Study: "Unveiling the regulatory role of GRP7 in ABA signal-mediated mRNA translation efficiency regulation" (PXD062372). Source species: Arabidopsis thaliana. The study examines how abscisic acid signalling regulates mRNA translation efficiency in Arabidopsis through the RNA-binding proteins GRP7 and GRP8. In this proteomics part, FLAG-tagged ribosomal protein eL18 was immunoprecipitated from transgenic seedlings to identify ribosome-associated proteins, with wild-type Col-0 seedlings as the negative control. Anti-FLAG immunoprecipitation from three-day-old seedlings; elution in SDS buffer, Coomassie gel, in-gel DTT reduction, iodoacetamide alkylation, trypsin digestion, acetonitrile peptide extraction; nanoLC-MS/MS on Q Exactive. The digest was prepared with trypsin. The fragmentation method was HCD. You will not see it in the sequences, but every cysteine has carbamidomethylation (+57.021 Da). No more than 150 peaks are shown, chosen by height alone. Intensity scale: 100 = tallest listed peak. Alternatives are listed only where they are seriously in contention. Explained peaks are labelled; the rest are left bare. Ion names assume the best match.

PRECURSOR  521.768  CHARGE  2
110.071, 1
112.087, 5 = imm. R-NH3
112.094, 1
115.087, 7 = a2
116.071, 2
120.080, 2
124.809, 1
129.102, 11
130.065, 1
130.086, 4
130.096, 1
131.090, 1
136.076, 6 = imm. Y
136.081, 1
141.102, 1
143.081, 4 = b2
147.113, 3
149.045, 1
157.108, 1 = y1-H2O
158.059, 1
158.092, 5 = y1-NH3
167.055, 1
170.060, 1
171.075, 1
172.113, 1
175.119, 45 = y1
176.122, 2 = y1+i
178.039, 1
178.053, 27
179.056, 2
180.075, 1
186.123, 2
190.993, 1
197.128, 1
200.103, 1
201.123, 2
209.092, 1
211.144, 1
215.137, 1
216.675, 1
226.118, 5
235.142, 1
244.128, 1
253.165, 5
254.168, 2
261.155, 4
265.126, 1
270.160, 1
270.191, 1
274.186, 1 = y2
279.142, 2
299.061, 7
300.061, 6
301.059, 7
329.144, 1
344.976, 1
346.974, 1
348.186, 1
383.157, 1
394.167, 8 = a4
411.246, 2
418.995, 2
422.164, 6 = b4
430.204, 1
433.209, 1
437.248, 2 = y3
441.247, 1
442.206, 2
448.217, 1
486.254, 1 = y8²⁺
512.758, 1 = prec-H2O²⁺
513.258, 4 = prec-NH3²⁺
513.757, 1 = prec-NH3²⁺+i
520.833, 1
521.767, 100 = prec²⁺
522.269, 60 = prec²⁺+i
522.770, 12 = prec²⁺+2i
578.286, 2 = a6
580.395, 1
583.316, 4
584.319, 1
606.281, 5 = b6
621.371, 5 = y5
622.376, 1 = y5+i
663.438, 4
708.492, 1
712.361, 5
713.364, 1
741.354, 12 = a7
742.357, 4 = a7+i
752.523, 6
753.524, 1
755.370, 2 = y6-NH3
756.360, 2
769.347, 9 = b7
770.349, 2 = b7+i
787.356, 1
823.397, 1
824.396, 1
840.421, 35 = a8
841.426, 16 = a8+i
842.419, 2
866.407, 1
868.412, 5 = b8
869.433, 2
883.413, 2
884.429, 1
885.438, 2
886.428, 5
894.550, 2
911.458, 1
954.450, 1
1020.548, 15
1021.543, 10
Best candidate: AAQEALYVR plus a sodium ion in place of a proton (+21.982 Da), site not determined
How sure: fairly high, 90%